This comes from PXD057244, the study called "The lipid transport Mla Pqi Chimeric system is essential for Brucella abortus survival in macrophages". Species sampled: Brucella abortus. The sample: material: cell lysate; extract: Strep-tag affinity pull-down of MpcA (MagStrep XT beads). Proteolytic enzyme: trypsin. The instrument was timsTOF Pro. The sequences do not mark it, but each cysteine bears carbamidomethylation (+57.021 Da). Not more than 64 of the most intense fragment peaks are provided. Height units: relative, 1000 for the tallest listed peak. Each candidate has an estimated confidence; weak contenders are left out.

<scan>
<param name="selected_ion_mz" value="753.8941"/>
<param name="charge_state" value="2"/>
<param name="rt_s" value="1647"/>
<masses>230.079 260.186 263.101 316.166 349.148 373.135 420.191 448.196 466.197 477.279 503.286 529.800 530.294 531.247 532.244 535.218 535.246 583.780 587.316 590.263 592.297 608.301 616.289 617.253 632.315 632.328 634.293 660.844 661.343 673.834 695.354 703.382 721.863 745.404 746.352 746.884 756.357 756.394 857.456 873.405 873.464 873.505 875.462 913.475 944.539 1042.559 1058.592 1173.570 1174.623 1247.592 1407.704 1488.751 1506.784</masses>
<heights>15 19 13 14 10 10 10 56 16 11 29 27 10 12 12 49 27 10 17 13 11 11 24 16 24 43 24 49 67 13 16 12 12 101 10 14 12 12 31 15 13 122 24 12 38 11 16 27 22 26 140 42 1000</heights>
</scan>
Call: VSFDNAKLEENIK 99%
PTMs: none | Elemental formula: C66H107N17O23 | Mass error: +0.7 ppm | Intensity explained: 76% | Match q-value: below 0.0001 | Species: Brucella abortus | Precursor neutral mass: 1505.774 Da | Residues whose order the peaks leave open: E10-N11, I12-K13
Peaks accounted for: y4 = 503.286; y5 = 632.328; y6 = 745.404; y7 = 873.505; y8 = 944.539; y9 = 1058.592; y9²⁺ = 529.800; y10²⁺ = 587.316; y11²⁺ = 660.844; y12 = 1407.704; b6 = 634.293; b8 = 875.462; b11 = 1247.592; y12-H2O²⁺ = 695.354; b3-H2O = 316.166; b6-NH3 = 617.253; b8-H2O = 857.456; parent = 1506.784; EEN internal = 373.135; y11²⁺ isotope = 661.343